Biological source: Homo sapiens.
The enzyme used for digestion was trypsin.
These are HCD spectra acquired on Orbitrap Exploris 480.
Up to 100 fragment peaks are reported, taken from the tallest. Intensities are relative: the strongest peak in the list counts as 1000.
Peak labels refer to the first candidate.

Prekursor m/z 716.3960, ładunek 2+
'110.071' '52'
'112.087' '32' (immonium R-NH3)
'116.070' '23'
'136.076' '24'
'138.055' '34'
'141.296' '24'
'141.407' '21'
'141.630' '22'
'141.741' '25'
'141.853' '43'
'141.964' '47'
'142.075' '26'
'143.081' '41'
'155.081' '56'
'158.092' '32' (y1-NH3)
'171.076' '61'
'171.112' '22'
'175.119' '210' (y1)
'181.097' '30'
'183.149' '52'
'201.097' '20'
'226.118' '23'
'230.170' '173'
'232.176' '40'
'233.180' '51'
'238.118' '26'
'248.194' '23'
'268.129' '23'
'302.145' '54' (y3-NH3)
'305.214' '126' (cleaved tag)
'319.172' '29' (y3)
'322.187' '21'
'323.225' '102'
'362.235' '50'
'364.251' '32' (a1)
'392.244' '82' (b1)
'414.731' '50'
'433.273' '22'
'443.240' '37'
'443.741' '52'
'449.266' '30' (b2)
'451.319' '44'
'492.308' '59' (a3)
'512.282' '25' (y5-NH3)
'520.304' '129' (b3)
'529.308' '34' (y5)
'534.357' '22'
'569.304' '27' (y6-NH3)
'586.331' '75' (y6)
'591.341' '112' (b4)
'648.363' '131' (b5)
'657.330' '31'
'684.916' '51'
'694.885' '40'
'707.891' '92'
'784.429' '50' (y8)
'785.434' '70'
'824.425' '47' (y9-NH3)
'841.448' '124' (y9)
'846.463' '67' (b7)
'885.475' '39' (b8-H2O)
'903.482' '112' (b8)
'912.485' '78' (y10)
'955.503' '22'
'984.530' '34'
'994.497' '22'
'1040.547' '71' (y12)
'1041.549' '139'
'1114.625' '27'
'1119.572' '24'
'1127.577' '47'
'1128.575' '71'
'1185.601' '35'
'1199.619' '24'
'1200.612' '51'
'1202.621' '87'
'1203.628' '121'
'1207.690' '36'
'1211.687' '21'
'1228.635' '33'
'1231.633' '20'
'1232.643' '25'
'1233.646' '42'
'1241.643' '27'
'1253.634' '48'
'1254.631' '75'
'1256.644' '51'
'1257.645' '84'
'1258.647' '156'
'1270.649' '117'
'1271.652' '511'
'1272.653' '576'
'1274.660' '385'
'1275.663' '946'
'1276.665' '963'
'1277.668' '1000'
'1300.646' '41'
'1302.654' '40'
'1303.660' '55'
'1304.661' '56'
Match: (tmtpro)-SGAAGPTGPIGSR
Confidence: very strong, 99%
Molecular formula: C54[13C]7H103N17[15N]2O20; Calculated mass: 1430.7802 Da; Precursor mass error: -1.9 ppm; Explained intensity: 19%; Bonds covered: 9 of 12; Species: Homo sapiens; Order not fixed by the main ion series: P6-T7, P9-I10, G11-S12